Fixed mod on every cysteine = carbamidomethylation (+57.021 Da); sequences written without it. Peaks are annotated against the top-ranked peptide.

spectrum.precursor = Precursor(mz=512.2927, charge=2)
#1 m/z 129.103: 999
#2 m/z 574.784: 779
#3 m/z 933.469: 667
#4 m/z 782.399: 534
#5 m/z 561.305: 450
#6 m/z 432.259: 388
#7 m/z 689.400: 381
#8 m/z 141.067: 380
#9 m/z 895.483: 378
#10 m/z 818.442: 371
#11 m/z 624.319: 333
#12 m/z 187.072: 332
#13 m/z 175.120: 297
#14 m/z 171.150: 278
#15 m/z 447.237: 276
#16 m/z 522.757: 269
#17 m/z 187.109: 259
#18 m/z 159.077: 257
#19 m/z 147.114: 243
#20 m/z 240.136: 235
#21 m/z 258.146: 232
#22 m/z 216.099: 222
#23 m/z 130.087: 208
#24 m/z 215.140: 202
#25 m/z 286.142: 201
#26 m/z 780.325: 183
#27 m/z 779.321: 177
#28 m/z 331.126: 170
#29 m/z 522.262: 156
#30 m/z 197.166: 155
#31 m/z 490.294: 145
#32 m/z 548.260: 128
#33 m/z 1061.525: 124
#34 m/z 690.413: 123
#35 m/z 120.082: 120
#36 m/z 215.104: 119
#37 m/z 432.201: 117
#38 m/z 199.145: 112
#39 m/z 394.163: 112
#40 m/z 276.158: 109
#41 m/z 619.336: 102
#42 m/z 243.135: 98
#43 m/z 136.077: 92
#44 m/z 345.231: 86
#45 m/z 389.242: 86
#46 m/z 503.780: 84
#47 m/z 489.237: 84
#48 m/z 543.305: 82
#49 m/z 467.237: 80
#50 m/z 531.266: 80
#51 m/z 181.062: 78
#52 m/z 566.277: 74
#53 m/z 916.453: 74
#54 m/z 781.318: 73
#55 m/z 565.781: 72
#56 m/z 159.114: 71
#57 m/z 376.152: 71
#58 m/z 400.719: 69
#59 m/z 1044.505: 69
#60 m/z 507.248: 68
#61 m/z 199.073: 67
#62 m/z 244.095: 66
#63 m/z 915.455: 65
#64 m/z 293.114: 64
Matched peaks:
| m/z | ion |
|---|---|
| 129.103 | y1-H2O |
| 130.087 | y1-NH3 |
| 136.077 | imm Y |
| 147.114 | y1 |
| 258.146 | y2-H2O |
| 276.158 | y2 |
| 389.242 | y3 |
| 490.294 | y4 |
| 503.780 | precursor-NH3++ |
| 619.336 | y5 |
| 782.399 | y6 |
| 895.483 | y7 |
Top hit: KLYETLEK (confidence 0.99)
Mods: none | Theoretical neutral mass: 1022.5648 Da | Precursor error: +5.9 ppm | Share of listed intensity explained: 25% | Backbone bonds with an ion: 7 of 7 | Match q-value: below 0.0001 | Organism: Arabidopsis thaliana

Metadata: Material from Arabidopsis thaliana was analysed. Digestion enzyme: trypsin. Instrument for these spectra: Q Exactive.